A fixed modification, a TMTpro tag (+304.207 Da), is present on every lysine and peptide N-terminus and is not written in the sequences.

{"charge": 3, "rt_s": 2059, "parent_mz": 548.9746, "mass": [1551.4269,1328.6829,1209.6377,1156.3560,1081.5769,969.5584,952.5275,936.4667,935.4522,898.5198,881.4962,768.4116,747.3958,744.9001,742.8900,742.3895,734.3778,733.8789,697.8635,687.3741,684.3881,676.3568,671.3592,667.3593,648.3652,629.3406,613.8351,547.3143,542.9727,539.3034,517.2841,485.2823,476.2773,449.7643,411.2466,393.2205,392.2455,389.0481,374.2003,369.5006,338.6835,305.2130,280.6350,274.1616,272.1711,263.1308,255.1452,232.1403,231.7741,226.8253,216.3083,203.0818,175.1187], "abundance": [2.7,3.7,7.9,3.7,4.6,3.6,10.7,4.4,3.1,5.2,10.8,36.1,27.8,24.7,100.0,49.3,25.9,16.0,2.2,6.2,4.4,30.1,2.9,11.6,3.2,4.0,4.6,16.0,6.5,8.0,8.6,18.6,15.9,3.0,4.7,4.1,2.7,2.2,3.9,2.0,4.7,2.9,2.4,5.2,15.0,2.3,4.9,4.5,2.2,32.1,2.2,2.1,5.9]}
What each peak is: y1 +R = 175.1187, y2 +P = 272.1711, y5 +QQR = 684.3881, y6^2 +T = 393.2205, y7 +I = 898.5198, y7^2 = 449.7643, y8 +A = 969.5584, y8^2 = 485.2823, y11^2 +GAE = 613.8351, b2 +NG = 476.2773, b3 +A = 547.3143, b4 +E = 676.3568, b5 +A = 747.3958, b10^2 = 687.3741, y2-NH3 = 255.1452, y3-NH3 = 411.2466, y4-NH3 = 539.3034, y5-NH3 = 667.3593, y6-NH3 = 768.4116, y7-NH3 = 881.4962, y8-NH3 = 952.5275, y9-NH3 = 1081.5769, y11-NH3 = 1209.6377, a4 = 648.3652, prec-H2O^3 = 542.9727, cleaved tag = 305.2130
Interpretation: NGAEAITQQRPR
Chance of being right: 99%
Elemental formula: C62[13C]7H118N22[15N]2O22
Monoisotopic mass: 1643.9028 Da
Error: -0.5 ppm
Matched intensity: 46%
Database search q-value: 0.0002
Measured neutral mass: 1643.902 Da
Order not fixed by the main ion series: Q8-R10

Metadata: Digestion protease: trypsin. Instrument for these spectra: Orbitrap Fusion Lumos.